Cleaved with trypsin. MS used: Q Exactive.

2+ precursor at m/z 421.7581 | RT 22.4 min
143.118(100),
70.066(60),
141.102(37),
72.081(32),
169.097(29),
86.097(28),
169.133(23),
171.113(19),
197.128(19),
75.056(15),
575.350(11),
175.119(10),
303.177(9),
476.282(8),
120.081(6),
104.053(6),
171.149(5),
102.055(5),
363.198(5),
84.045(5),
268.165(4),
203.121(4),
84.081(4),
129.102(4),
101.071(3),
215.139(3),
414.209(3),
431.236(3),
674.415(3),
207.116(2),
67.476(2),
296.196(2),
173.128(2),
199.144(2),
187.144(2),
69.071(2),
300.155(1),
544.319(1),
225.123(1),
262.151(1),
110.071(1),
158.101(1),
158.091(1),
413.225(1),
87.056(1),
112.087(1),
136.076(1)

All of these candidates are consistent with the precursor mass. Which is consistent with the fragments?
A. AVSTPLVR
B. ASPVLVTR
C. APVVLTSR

Best fit: C

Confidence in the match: almost certain
Annotation: 175.119: y1, 262.151: y2, 363.198: y3, 476.282: y4, 575.350: y5, 674.415: y6, 169.097: b2, 268.165: b3, 158.091: y1-NH3, 141.102: a2, 169.133: int PV-CO, 171.149: int VV-CO, 187.144: int LT-CO, 197.128: int PV, 199.144: int VV, 215.139: int LT, 296.196: int PVV, 70.066: immonium P, 72.081: immonium V, 86.097: immonium L/I, 112.087: immonium R-NH3
Another precursor seems to contribute: GIELQGAR (2+), giving 171.113: b2, 300.155: b3, 303.177: y3, 431.236: y4, 544.319: y5